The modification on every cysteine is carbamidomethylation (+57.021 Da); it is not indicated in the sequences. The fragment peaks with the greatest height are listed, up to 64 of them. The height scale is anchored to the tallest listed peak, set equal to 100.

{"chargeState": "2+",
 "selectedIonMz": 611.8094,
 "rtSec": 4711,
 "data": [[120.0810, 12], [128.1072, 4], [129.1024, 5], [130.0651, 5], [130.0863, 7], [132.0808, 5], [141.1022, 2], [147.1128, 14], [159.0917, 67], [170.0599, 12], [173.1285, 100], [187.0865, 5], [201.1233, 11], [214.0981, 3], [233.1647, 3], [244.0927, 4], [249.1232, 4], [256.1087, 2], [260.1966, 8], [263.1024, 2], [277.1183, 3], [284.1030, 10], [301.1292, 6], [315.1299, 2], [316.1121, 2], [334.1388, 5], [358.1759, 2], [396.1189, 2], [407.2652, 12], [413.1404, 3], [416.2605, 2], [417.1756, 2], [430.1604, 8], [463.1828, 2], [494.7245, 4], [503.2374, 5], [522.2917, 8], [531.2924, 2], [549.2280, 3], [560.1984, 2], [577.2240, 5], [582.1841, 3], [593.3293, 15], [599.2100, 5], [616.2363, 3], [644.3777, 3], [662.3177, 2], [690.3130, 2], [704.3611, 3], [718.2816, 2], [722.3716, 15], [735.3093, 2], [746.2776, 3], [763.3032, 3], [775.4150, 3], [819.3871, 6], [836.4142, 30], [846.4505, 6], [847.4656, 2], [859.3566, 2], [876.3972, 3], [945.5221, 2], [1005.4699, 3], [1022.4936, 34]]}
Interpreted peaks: 120.0810 [Imm-F], 129.1024 [y1-H2O], 130.0863 [y1-NH3], 147.1128 [y1], 159.0917 [Imm-W], 173.1285 [a2], 201.1233 [b2], 244.0927 [internal NE], 260.1966 [y2], 263.1024 [internal DF], 301.1292 [internal WN], 315.1299 [internal NEA], 316.1121 [internal EAD], 334.1388 [internal ADF], 407.2652 [y3], 463.1828 [internal EADF], 503.2374 [y8-NH3(2+)], 522.2917 [y4], 593.3293 [y5], 704.3611 [y6-H2O], 722.3716 [y6], 819.3871 [y7-NH3], 836.4142 [y7], 1005.4699 [y8-NH3], 1022.4936 [y8]
Candidate sequences:
#1 SIWNEADFIK	confident
Chemical formula: C57H83N13O17 | Monoisotopic mass: 1221.6030 Da | Precursor mass error: +1.0 ppm | Intensity explained: 73% | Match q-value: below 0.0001 | Neutral mass: 1221.604 Da | Stretches of unproven order: S1-I2

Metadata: The sample analysed here came from Solanum lycopersicum. The sample: strain: Micro-Tom; material: stamens from 10 mm floral buds. Proteins were proteolysed with trypsin. The data come from Q Exactive.